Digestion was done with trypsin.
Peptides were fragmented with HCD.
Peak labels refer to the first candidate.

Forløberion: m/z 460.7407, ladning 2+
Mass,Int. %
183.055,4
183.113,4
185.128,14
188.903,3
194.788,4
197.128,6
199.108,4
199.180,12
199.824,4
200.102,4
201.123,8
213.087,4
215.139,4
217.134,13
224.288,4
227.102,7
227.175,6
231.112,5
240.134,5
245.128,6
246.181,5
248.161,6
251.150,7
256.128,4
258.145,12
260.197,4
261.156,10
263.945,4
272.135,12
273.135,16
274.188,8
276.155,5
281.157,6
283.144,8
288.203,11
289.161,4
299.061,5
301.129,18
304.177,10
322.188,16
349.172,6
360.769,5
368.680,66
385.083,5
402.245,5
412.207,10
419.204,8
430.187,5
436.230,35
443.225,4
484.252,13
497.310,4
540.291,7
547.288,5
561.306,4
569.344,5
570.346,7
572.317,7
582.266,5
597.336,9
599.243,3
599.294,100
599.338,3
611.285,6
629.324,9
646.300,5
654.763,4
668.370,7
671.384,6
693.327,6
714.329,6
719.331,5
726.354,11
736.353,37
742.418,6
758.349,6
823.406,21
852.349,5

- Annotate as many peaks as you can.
  y2 at 289.161, y3 at 436.230, y4 at 599.294, y5 at 736.353, y5^2 at 368.680, b2 at 185.128, b3 at 322.188, y2-17 at 272.135, y3-17 at 419.204, y4-17 at 582.266, y5-17 at 719.331, b3-18 at 304.177, internal LH at 251.150, internal HY-28 at 273.135, internal HY at 301.129

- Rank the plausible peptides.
  ALHYFNR, probability 98%

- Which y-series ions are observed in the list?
  y2, y3, y4 and y5.

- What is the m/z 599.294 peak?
  Ion: y4. m/z: 599.294. Corresponds to the last 4 residues (YFNR), charge 1+.

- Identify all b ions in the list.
  b2 and b3.

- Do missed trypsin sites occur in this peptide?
  Zero missed sites.